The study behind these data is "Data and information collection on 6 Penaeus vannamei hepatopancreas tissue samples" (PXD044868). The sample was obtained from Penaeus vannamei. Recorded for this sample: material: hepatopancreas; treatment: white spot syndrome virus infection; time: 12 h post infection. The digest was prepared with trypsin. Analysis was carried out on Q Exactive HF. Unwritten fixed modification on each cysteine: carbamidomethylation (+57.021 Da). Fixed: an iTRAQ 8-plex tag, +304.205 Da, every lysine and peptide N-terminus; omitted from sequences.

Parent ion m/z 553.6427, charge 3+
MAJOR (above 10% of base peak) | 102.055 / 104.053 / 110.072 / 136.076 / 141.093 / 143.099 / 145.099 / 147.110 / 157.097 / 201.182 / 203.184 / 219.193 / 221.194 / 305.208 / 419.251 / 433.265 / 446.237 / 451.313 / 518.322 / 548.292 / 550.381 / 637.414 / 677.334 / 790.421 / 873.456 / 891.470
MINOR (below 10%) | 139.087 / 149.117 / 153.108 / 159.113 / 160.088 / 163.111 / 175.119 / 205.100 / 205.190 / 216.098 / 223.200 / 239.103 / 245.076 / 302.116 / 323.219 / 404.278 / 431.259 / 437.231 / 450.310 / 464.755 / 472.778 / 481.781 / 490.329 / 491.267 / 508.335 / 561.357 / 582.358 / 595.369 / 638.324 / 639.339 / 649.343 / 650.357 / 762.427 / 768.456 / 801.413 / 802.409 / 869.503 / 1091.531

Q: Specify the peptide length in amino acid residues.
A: Number of residues: 9.

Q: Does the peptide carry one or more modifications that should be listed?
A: No reportable modification.

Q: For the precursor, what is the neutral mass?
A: Computed: 1657.906 Da. Method: (m/z − 1.00728) × 3.

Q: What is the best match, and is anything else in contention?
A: QDELTMSVK
Probability: 0.99
Other contenders: nothing close

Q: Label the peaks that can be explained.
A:
102.055,imm(E)
104.053,imm(M)
245.076,int DE
305.208,whole tag
433.265,b1
451.313,y1
548.292,b2
550.381,y2
637.414,y3
649.343,a3
677.334,b3
762.427,a4
768.456,y4
790.421,b4
869.503,y5
873.456,b5-H2O
891.470,b5
1091.531,b7-H2O